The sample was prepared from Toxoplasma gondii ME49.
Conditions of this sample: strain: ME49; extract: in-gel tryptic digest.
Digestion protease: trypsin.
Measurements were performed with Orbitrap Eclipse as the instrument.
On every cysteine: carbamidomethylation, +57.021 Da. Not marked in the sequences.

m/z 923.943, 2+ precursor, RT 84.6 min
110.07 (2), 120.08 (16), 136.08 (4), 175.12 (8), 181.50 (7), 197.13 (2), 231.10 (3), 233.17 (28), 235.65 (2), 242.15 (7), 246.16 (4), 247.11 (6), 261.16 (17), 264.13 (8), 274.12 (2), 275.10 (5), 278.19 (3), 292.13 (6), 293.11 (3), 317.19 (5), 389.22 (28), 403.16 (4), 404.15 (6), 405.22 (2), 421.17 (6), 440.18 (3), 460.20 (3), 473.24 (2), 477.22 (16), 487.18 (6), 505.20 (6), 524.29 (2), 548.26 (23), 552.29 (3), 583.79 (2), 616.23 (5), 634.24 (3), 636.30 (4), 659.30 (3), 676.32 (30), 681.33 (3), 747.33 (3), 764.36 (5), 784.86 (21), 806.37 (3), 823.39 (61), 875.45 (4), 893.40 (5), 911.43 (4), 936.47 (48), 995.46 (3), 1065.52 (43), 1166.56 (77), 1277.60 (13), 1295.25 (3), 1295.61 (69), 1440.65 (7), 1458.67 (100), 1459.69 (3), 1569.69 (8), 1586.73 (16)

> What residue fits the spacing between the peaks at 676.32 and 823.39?
A difference of 147.07 is observed; it matches phenylalanine (F), residue mass 147.07.

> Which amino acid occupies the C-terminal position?
Arginine (R).

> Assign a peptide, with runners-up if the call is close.
FLQYETELFQACAAR
Confidence: 0.99

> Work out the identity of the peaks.
* 120.08 = Imm-F
* 136.08 = Imm-Y
* 175.12 = y1
* 231.10 = int ET
* 233.17 = a2
* 242.15 = int LQ
* 246.16 = y2
* 261.16 = b2
* 264.13 = int QY-CO
* 275.10 = int YE-H2O
* 292.13 = int QY
* 293.11 = int YE
* 317.19 = y3
* 389.22 = b3
* 403.16 = int QYE-H2O
* 405.22 = int LQY
* 421.17 = int QYE
* 460.20 = y4-NH3
* 477.22 = y4
* 524.29 = a4
* 548.26 = y5
* 552.29 = b4
* 583.79 = y10++
* 676.32 = y6
* 681.33 = b5
* 764.36 = b6-H2O
* 784.86 = y13-H2O++
* 806.37 = y7-NH3
* 823.39 = y7
* 893.40 = b7-H2O
* 936.47 = y8
* 1065.52 = y9
* 1166.56 = y10
* 1277.60 = y11-H2O
* 1295.61 = y11
* 1440.65 = y12-H2O
* 1458.67 = y12
* 1569.69 = y13-NH3
* 1586.73 = y13